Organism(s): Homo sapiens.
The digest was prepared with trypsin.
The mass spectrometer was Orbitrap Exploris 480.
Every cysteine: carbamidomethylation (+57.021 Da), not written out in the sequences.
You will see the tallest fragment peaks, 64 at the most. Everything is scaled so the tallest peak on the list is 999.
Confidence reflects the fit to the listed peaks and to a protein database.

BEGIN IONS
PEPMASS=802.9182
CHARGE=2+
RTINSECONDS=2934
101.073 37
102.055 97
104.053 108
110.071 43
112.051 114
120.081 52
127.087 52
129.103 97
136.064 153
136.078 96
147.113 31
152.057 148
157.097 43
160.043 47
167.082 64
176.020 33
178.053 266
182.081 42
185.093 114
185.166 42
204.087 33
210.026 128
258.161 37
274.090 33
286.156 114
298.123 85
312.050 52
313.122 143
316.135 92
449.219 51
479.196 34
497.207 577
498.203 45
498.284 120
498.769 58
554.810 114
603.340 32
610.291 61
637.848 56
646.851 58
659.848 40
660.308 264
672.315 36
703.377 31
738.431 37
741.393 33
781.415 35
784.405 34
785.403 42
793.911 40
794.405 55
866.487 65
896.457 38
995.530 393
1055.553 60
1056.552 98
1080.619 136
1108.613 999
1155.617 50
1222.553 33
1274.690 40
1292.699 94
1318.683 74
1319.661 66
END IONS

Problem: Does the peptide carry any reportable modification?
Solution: No, there is none to report.

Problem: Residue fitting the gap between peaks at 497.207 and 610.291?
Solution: The gap is 113.084, which matches leucine or isoleucine (L/I), residue mass 113.084.

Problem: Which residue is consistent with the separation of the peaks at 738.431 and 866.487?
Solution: Subtraction gives 128.056, which matches the residue mass of glutamine (Q) (128.059).

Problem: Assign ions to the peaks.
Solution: y1+ = 182.081, y2+ = 313.122, y4+ = 497.207, y5+ = 610.291, b7+ = 738.431, b8+ = 866.487, b9+ = 995.530, b10+ = 1108.613, b10++ = 554.810, b11++ = 603.340, b12+ = 1292.699, b12++ = 646.851, y4-H2O+ = 479.196, b12-H2O+ = 1274.690, b12-H2O++ = 637.848, a2+ = 185.166, a10+ = 1080.619, precursor-H2O++ = 793.911, internal-PS-CO = 157.097, internal-PS-H2O = 167.082, internal-PS = 185.093, internal-PSM-H2O = 298.123, internal-PSM = 316.135, Q immonium = 101.073, E immonium = 102.055, M immonium = 104.053, Y immonium = 136.078, precursor-H2O++ iso1 = 794.405

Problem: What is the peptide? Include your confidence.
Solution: VLSRPNAQELPSMY
Assignment confidence: 99%